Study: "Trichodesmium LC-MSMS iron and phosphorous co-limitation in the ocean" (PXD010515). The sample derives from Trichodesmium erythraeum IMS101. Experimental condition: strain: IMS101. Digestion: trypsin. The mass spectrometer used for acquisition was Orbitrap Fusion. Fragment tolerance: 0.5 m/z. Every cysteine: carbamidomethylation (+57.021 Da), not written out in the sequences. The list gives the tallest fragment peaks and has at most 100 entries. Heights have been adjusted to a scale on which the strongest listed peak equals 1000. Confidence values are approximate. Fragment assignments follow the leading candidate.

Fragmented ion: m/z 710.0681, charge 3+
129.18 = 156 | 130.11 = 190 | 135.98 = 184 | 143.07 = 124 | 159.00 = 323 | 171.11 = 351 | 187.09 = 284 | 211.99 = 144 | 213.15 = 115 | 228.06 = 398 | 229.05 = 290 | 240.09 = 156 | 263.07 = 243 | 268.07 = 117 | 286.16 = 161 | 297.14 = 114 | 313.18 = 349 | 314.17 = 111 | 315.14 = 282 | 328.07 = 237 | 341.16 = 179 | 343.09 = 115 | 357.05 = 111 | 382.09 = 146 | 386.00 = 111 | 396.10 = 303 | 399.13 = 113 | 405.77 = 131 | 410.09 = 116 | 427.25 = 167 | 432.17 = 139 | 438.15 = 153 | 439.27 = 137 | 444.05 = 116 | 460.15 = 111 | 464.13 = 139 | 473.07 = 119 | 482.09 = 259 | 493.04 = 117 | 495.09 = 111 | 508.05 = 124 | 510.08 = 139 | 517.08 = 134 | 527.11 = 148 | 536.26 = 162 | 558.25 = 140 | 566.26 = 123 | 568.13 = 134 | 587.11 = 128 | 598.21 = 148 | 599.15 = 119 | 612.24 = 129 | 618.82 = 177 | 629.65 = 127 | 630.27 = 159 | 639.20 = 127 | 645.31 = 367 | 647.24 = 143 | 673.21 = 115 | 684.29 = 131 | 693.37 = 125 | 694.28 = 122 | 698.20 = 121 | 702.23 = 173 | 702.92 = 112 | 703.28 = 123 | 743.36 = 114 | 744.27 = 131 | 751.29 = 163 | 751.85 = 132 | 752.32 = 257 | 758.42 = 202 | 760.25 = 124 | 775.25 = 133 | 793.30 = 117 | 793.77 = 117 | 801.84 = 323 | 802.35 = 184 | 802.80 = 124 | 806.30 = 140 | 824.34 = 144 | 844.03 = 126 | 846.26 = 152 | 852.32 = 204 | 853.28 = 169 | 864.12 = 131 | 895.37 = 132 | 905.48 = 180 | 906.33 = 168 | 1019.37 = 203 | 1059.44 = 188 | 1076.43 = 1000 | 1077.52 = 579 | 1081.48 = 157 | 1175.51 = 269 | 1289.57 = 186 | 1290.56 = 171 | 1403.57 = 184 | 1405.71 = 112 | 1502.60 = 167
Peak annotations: 432.17 (y4) | 645.31 (y6) | 758.42 (y7) | 905.48 (y8) | 1019.37 (y9) | 1076.43 (y10) | 1175.51 (y11) | 1289.57 (y12) | 1403.57 (y13) | 702.23 (y13²⁺) | 1502.60 (y14) | 751.85 (y14²⁺) | 801.84 (y15²⁺) | 171.11 (b2) | 228.06 (b3) | 341.16 (b4) | 612.24 (b13²⁺) | 410.09 (b5-H2O) | 143.07 (a2) | 527.11 (b6 or b11²⁺) | 1077.52 (y10 iso1) | 1290.56 (y12 iso1)
First choice: LGGLSVVVNNVGNFLGRPTSK
Conf.: 99%
Mass error: +1.1 ppm | Intensity explained: 32% | Bonds covered: 14 of 20 | Source protein: Short-chain dehydrogenase/reductase SDR (Tery_0698, Q118E1) | Organism: Trichodesmium erythraeum | Measured neutral mass: 2127.182 Da